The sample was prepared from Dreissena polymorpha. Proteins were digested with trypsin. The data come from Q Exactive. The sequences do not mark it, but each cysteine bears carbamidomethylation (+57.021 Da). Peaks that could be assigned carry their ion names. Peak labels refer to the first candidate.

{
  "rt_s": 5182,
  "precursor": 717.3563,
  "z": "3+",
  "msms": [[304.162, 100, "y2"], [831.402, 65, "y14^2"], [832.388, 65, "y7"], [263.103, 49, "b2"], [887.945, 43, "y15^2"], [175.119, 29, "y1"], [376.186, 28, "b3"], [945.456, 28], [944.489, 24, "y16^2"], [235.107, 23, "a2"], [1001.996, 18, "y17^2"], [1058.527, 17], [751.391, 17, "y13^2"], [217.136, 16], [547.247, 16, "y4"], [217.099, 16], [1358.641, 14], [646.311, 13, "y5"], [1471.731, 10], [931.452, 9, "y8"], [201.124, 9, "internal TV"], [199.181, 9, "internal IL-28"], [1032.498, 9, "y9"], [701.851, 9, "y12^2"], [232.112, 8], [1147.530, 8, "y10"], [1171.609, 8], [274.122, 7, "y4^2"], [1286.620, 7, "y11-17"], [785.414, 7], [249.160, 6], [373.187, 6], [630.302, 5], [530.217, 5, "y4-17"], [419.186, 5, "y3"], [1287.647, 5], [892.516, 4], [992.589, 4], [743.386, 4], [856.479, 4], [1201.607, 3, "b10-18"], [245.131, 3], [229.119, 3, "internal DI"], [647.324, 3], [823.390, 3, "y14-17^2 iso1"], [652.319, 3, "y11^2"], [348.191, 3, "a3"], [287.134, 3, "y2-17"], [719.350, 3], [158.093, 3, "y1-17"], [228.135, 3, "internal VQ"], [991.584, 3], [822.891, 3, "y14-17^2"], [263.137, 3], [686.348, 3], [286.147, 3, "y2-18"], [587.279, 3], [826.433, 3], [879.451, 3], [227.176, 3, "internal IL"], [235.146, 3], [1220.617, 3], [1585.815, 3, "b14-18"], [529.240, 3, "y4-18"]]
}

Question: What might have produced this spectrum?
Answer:
- FDILCVVRDTVDAVQDER 0.99

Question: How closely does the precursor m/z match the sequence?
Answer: theoretical_mz=717.3564; error=-0.1 ppm.

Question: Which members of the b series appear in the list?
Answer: b2 and b3.

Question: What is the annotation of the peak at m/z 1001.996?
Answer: The peak at m/z 1001.996 is assigned to y17^2, which represents the last 17 residues (DILCVVRDTVDAVQDER), charge 2+.

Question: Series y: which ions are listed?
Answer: y1, y2, y3, y4, y5, y7, y8, y9, y10, y11, y12, y13, y14, y15, y16 and y17.